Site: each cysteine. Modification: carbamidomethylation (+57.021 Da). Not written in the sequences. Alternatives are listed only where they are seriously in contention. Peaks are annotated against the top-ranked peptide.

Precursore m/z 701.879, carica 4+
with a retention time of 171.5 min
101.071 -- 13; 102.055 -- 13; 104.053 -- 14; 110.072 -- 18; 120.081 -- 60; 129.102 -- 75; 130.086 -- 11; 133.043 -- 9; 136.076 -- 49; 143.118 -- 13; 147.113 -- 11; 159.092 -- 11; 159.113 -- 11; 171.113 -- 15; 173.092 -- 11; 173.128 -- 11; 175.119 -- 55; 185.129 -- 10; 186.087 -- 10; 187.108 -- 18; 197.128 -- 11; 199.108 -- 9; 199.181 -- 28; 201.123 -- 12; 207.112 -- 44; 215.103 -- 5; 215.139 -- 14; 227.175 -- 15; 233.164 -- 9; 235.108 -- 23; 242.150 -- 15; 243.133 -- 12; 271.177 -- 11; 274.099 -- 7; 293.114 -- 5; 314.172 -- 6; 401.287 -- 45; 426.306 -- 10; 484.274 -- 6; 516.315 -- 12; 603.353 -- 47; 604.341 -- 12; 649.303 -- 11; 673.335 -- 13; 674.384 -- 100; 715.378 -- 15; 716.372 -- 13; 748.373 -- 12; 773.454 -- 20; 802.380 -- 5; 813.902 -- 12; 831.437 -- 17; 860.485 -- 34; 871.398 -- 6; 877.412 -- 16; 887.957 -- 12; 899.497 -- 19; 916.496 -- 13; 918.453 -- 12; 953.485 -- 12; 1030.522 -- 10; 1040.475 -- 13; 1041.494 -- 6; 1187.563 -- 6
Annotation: 101.071 = imm(Q) | 102.055 = imm(E) | 104.053 = imm(M) | 133.043 = imm(C(cam)) | 136.076 = imm(Y) | 143.118 = int. LG-CO | 159.113 = int. SV-CO | 171.113 = int. LG | 175.119 = y1 | 185.129 = int. LA | 187.108 = int. SV | 199.181 = a2 | 227.175 = b2 | 271.177 = y2-NH3 | 401.287 = y3 | 426.306 = b4 | 516.315 = y4 | 603.353 = y5 | 674.384 = y6 | 715.378 = b6 | 716.372 = y13-NH3²⁺ | 773.454 = y7 | 831.437 = y15²⁺ | 860.485 = y8 | 899.497 = b8 | 953.485 = y17²⁺
First choice: ILKAECLAMLGRYPEAQSVASDILR (0.99)
Modified residues: only the fixed ones
Molecular formula: C122H206N34O37S2
Matched intensity: 53%
Bond coverage: 12 of 24

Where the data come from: The specimen is from Homo sapiens. The sample: strain: ZR-75-1; material: cultured breast cancer cells; health: breast carcinoma cell line; method: label-free LC-MS/MS, Q Exactive. Digestion protease: trypsin. Fragmentation = HCD.